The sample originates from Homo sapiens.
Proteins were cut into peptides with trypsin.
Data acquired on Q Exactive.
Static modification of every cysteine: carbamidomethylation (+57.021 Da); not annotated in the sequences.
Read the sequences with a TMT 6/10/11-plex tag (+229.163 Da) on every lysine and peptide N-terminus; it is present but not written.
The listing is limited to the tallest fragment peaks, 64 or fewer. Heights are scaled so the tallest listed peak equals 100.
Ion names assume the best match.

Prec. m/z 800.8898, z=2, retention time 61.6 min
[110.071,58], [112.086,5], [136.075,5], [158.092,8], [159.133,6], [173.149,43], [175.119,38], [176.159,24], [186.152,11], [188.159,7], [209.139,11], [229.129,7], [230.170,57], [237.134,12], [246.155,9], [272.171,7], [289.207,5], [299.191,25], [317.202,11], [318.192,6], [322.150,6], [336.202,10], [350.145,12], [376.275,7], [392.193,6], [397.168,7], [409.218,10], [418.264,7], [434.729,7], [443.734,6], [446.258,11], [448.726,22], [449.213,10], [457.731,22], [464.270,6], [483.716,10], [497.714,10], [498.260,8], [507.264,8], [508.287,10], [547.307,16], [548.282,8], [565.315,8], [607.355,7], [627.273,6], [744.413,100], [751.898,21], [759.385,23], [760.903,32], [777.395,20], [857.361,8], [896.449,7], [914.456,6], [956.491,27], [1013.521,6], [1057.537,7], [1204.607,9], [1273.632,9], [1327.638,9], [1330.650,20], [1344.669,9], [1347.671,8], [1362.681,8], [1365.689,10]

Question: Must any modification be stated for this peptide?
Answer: Yes. To be listed: phosphorylation on S1.

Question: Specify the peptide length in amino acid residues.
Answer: It has 11 residues.

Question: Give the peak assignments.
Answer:
* 175.119 = y1+ +R
* 246.155 = y2+ +A
* 409.218 = y3+ +Y
* 508.287 = y4+ +V
* 607.355 = y5+ +V
* 744.413 = y6+ +H
* 956.491 = y8+ +PD
* 1057.537 = y9+ +T
* 1204.607 = y10+ +F
* 397.168 = b1+ +S[Phospho]
* 857.361 = b5+
* 497.714 = b6++ +H
* 158.092 = y1-NH3+
* 229.129 = y2-NH3+
* 392.193 = y3-NH3+
* 446.258 = b2-H3PO4+
* 547.307 = b3-H3PO4+
* 627.273 = b3-H2O+
* 759.385 = b5-H3PO4+
* 896.449 = b6-H3PO4+
* 448.726 = b6-H3PO4++
* 498.260 = b7-H3PO4++
* 751.898 = precursor-H3PO4++
* 209.139 = int. HV-CO
* 237.134 = int. HV
* 336.202 = int. HVV
* 350.145 = int. PDH
* 449.213 = int. PDHV
* 548.282 = int. PDHVV
* 110.071 = Imm-H
* 112.086 = Imm-R-NH3
* 136.075 = Imm-Y
* 230.170 = whole tag

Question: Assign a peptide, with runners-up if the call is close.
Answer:
1. S[Phospho]FTPDHVVYAR - 0.98